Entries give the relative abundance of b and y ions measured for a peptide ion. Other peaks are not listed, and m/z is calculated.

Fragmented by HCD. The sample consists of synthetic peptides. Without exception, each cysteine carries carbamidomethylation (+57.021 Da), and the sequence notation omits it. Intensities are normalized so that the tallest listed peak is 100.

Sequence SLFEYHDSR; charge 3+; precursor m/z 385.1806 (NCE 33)
175.12  32 [y1]; 201.12  14 [b2]; 257.62  57 [y4^2+]; 262.15  100 [y2]; 339.15  31 [y5^2+]; 377.18  37 [y3]; 403.68  7 [y6^2+]; 477.21  12 [y7^2+]
514.24  39 [y4]; 533.75  1 [y8^2+]; 677.30  51 [y5]; 806.34  18 [y6]; 953.41  1 [y7]

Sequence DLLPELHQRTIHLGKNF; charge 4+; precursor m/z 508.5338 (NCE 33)
166.09  23 [y1]; 229.12  66 [b2]; 280.13  10 [y2]; 289.67  1 [y5^2+]; 342.20  5 [b3]; 362.55  1 [y9^3+]; 409.72  1 [b7^2+]; 439.58  1 [b11^3+]
450.92  2 [y11^3+]; 465.25  7 [y4]; 488.61  6 [y12^3+]; 531.63  4 [y13^3+]; 543.31  6 [y9^2+]; 563.98  100 [y14^3+]; 578.33  4 [y5]; 601.67  13 [y15^3+]
607.34  4 [y10^2+]; 658.87  2 [b11^2+]; 675.87  8 [y11^2+]; 715.39  4 [y6]; 732.42  9 [y12^2+]; 796.94  8 [y13^2+]; 828.47  1 [y7]; 845.46  6 [y14^2+]

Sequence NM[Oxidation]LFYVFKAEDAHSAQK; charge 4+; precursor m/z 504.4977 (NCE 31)
147.11  48 [y1]; 262.09  76 [b2]; 275.17  16 [y2]; 285.65  33 [y5^2+]; 321.17  100 [y6^2+]; 346.21  15 [y3]; 362.18  7 [y10^3+]; 375.17  8 [b3]
378.69  5 [y7^2+]; 411.21  6 [y11^3+]; 433.24  75 [y4]; 443.21  5 [y8^2+]; 478.73  54 [y9^2+]; 498.58  33 [y13^3+]; 542.77  54 [y10^2+]; 547.61  76 [y14^3+]
570.30  24 [y5]; 585.30  7 [y15^3+]; 616.31  82 [y11^2+]; 641.34  22 [y6]; 665.84  60 [y12^2+]; 747.37  80 [y13^2+]; 756.36  24 [y7]; 820.91  30 [y14^2+]
885.41  18 [y8]; 956.44  51 [y9]; 1231.61  6 [y11]

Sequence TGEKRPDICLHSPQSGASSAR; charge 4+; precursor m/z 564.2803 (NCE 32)
159.08  21 [b2]; 175.12  36 [y1]; 246.16  7 [y2]; 333.19  7 [y3]; 382.19  6 [y8^2+]; 392.70  16 [b7^2+]; 420.22  41 [y4]; 430.71  45 [y9^2+]
436.56  20 [b11^3+]; 465.57  21 [b12^3+]; 491.26  24 [y5]; 497.92  22 [b13^3+]; 529.25  12 [y15^3+]; 529.26  12 [b9^2+]; 540.60  13 [b14^3+]; 548.28  58 [y6]
569.61  7 [b15^3+]; 572.32  8 [b5]; 585.80  14 [b10^2+]; 635.31  100 [y7]; 654.33  41 [b11^2+]; 656.33  8 [y18^3+]; 697.85  51 [b12^2+]; 699.35  13 [y19^3+]
718.36  19 [y20^3+]; 763.37  31 [y8]; 784.39  8 [b7]; 860.42  33 [y9]

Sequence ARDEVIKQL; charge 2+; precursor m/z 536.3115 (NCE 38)
132.10  35 [y1]; 260.16  11 [y2]; 470.76  26 [b8^2+]; 472.22  43 [b4]; 571.28  68 [b5]; 684.37  51 [b6]; 812.46  100 [b7]

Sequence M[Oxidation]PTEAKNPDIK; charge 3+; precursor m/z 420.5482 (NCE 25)
147.11  23 [y1]; 236.64  16 [y4^2+]; 245.10  12 [b2]; 260.20  100 [y2]; 293.66  4 [y5^2+]; 337.66  1 [b6^2+]; 346.14  1 [b3]; 357.71  4 [y6^2+]
375.22  4 [y3]; 393.23  17 [y7^2+]; 394.68  2 [b7^2+]; 443.21  1 [b8^2+]; 457.75  1 [y8^2+]; 472.28  39 [y4]; 475.19  5 [b4]; 500.72  32 [b9^2+]
508.27  12 [y9^2+]; 546.22  6 [b5]; 556.80  42 [y10^2+]; 557.27  2 [b10^2+]; 586.32  19 [y5]; 674.32  6 [b6]; 714.41  1 [y6]; 785.45  2 [y7]
788.36  2 [b7]; 914.49  2 [y8]; 1000.44  1 [b9]; 1015.54  1 [y9]

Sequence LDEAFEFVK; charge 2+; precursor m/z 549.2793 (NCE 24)
147.11  16 [y1]; 229.12  83 [b2]; 246.18  5 [y2]; 358.16  21 [b3]; 393.25  10 [y3]; 429.20  10 [b4]; 522.29  16 [y4]; 576.27  3 [b5]
669.36  50 [y5]; 740.40  52 [y6]; 869.44  100 [y7]; 984.47  92 [y8]

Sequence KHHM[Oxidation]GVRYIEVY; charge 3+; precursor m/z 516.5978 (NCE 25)
182.08  53 [y1]; 266.16  2 [b2]; 281.15  7 [y2]; 403.22  1 [b3]; 410.19  1 [y3]; 513.26  1 [b8^2+]; 569.80  5 [b9^2+]; 634.32  81 [b10^2+]
641.82  1 [y10^2+]; 683.86  100 [b11^2+]; 710.35  2 [y11^2+]; 1267.64  1 [b10]

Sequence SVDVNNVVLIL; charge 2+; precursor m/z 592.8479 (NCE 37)
132.10  63 [y1]; 187.11  89 [b2]; 245.19  100 [y2]; 302.13  55 [b3]; 401.20  28 [b4]; 515.25  13 [b5]; 629.29  58 [b6]; 728.36  78 [b7]
827.43  21 [b8]

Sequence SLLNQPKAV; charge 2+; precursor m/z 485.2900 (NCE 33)
118.09  8 [y1]; 189.12  7 [y2]; 201.12  67 [b2]; 314.21  7 [b3]; 317.22  11 [y3]; 328.69  1 [y6^2+]; 385.23  1 [y7^2+]; 414.27  100 [y4]
428.25  4 [b4]; 542.33  9 [y5]; 556.31  4 [b5]; 656.37  38 [y6]; 769.46  54 [y7]; 852.49  2 [b8]; 882.54  1 [y8]